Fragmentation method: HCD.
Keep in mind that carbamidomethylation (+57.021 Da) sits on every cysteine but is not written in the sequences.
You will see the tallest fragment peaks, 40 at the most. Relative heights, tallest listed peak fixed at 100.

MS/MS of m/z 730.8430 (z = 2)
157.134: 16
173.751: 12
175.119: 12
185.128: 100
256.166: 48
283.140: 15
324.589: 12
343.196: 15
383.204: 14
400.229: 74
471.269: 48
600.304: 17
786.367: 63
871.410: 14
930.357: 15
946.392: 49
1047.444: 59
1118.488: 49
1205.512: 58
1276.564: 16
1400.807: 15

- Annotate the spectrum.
  y4+ = 400.229, y5+ = 471.269, y6+ = 600.304, y8+ = 786.367, y9+ = 946.392, y10+ = 1047.444, y11+ = 1118.488, y12+ = 1205.512, y13+ = 1276.564, b2+ = 185.128, b3+ = 256.166, b4+ = 343.196, y4-NH3+ = 383.204, a2+ = 157.134

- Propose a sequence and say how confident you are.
  IAASATCGEEAPARG 99%

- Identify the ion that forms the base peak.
  Peak at m/z 185.128, assigned b2+: the first 2 residues (IA), charge 1+.

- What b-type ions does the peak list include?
  b2, b3 and b4.

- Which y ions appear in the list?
  y4, y5, y6, y8, y9, y10, y11, y12 and y13.